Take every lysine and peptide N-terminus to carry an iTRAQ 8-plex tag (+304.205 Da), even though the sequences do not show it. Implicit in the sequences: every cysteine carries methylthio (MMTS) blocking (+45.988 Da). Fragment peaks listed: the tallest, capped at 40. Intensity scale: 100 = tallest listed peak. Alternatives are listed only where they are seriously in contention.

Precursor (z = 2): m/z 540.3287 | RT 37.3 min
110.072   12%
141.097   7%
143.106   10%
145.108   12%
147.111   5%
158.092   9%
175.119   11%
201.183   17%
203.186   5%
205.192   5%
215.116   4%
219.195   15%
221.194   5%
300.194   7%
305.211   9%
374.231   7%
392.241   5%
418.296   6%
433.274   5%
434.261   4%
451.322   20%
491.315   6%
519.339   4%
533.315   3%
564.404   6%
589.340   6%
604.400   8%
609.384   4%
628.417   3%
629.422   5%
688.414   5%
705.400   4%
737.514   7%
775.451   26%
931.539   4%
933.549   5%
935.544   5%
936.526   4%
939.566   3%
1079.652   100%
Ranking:
1. SVLIMGR | 90%
Modifications: only the fixed ones
Formula: C40[13C]7H86N13[15N]O12S
Calculated monoisotopic mass: 1078.6476 Da
Bond coverage: 4 of 6
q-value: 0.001
Source protein: Glutamine--fructose-6-phosphate aminotransferase [isomerizing] 1 (GFPT1, Q06210)
Position in protein: 557-563
Precursor neutral mass: 1078.643 Da
Stretches of unproven order: I4-G6
Ions assigned: y1-NH3 at 158.092; y1 at 175.119; y2-NH3 at 215.116; cleaved tag at 305.211; b1 at 392.241; b2 at 491.315; y5 at 589.340; b3 at 604.400; y6 at 688.414; parent at 1079.652

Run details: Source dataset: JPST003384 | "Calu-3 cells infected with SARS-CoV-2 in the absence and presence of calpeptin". The sample comes from Homo sapiens. Experimental condition: strain: Calu-3; material: cells. For digestion, trypsin was used. Acquisition instrument: TripleTOF 5600.